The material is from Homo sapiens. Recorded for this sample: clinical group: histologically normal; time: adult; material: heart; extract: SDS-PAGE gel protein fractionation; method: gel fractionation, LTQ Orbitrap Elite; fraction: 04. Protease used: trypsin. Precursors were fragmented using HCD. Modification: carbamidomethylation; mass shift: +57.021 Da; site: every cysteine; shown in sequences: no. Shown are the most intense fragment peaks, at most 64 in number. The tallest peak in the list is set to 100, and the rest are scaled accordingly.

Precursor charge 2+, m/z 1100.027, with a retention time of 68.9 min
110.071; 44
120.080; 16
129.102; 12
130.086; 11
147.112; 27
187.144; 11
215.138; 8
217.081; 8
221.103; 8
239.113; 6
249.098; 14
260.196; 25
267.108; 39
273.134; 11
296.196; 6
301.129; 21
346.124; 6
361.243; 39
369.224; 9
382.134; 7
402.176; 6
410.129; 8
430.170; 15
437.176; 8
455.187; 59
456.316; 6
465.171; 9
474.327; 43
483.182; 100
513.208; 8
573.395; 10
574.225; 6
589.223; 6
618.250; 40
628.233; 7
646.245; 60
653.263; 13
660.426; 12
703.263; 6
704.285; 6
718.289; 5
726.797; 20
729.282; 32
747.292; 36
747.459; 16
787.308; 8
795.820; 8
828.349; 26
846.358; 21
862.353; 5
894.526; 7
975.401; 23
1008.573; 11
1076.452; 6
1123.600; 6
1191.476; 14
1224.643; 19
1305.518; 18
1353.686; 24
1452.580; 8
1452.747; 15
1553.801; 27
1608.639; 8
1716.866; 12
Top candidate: TDEHYTVETDNFSSVLTIK - 99%
Calculated monoisotopic mass: 2198.0379 Da
Share of listed intensity explained: 92%
Bond coverage: 17 of 18
Protein match: Titin (TTN, Q8WZ42)
Taxon: Homo sapiens
Observed mass: 2198.039 Da
Assignments: 110.071 = H immonium; 120.080 = F immonium; 129.102 = y1-H2O; 130.086 = y1-NH3; 147.112 = y1; 187.144 = int LT-CO; 215.138 = int LT; 217.081 = b2; 239.113 = int EH-CO; 249.098 = int EH-H2O; 260.196 = y2; 267.108 = int EH; 273.134 = int HY-CO; 301.129 = int HY; 346.124 = b3; 361.243 = y3; 382.134 = int DEH; 402.176 = int HYT; 430.170 = int EHY; 455.187 = a4; 456.316 = y4-H2O; 465.171 = b4-H2O; 474.327 = y4; 483.182 = b4; 573.395 = y5; 618.250 = a5; 628.233 = b5-H2O; 646.245 = b5; 653.263 = b11^2; 660.426 = y6; 718.289 = b12-NH3^2; 726.797 = b12^2; 729.282 = b6-H2O; 747.292 = b6; 747.459 = y7; 828.349 = b7-H2O; 846.358 = b7; 894.526 = y8; 975.401 = b8; 1008.573 = y9; 1076.452 = b9; 1123.600 = y10; 1191.476 = b10; 1224.643 = y11; 1305.518 = b11; 1353.686 = y12; 1452.580 = b12; 1452.747 = y13; 1553.801 = y14; 1608.639 = b14-H2O; 1716.866 = y15